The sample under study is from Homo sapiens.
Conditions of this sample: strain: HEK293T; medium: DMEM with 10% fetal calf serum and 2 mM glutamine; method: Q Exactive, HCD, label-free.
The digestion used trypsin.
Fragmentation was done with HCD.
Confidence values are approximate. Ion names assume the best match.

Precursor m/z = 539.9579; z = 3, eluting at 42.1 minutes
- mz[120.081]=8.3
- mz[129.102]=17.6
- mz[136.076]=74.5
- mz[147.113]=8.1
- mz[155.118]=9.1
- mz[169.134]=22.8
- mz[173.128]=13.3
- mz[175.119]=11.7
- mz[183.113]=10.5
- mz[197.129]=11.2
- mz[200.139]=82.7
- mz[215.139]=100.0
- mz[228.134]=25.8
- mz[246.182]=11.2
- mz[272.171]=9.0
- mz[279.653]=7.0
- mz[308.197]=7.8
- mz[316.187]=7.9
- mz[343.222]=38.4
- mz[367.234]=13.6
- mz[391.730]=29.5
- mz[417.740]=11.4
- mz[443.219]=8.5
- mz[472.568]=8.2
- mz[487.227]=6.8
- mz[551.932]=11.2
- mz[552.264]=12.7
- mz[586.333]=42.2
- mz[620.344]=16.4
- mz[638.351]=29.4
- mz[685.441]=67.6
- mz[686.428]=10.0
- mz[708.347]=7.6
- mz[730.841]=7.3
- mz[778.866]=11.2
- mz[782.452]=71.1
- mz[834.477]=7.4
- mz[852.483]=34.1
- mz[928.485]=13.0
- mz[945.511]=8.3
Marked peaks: 175.12 -> y1, 272.17 -> y2, 586.33 -> y5, 782.45 -> y7, 391.73 -> y7 2+, 945.51 -> y8, 228.13 -> b2, 928.49 -> y8-NH3, 200.14 -> a2, 169.13 -> internal PV-CO, 197.13 -> internal PV, 215.14 -> internal TL, 136.08 -> Y immonium
Shortlist:
1) NLSGSTLYPVSNIPR, 90%
Mods: none
Calculated mass: 1616.8522 Da
Precursor error: -0.2 ppm
Precursor neutral mass: 1616.852 Da
Stretches of unproven order: N1-L2, S3-L7, P9-V10, S11-I13